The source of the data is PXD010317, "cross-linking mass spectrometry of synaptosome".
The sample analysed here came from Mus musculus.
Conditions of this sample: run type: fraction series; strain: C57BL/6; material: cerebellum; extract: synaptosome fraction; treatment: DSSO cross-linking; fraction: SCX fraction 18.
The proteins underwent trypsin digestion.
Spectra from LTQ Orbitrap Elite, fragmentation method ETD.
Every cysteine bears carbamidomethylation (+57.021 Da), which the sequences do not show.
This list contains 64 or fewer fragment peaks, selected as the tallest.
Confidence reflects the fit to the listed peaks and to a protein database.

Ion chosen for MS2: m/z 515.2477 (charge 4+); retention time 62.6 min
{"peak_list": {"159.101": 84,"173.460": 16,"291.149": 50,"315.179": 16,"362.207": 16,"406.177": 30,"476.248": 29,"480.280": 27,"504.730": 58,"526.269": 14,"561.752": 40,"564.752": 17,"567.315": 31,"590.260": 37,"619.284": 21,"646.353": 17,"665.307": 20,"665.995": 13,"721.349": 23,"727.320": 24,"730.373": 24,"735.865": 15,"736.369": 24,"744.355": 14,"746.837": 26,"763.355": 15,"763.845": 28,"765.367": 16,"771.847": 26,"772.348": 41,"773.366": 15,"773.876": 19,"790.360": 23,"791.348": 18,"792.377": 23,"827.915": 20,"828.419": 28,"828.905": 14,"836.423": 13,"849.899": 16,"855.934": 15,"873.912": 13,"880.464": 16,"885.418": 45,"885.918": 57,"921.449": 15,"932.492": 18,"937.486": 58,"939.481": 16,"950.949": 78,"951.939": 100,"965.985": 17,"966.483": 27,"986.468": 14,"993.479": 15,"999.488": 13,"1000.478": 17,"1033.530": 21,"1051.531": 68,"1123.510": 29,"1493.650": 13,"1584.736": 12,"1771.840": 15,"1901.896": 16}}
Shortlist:
1. GVTSNAVHPGNMM(ox)YSAIHR - leaning
2. GVTSNAVHPGNM(ox)MYSAIHR - doubtful
Source protein: WW domain-containing oxidoreductase (Wwox, Q91WL8) | Location: 315-333 | Protein's organism: Mus musculus
Matched peaks (best match):
m/z 159.10: z1
m/z 480.28: z4
m/z 567.32: z5
m/z 730.37: z6
m/z 504.73: z8²⁺
m/z 561.75: z9²⁺
m/z 590.26: z10²⁺
m/z 792.38: z14²⁺
m/z 362.21: c4
m/z 476.25: c5
m/z 646.35: c7
m/z 880.46: c9
m/z 937.49: c10
m/z 1051.53: c11
m/z 526.27: c11²⁺
m/z 665.31: c13²⁺
m/z 746.84: c14²⁺
m/z 790.36: c15²⁺
m/z 950.95: c18²⁺
m/z 1123.51: z9+H
m/z 1584.74: z14+H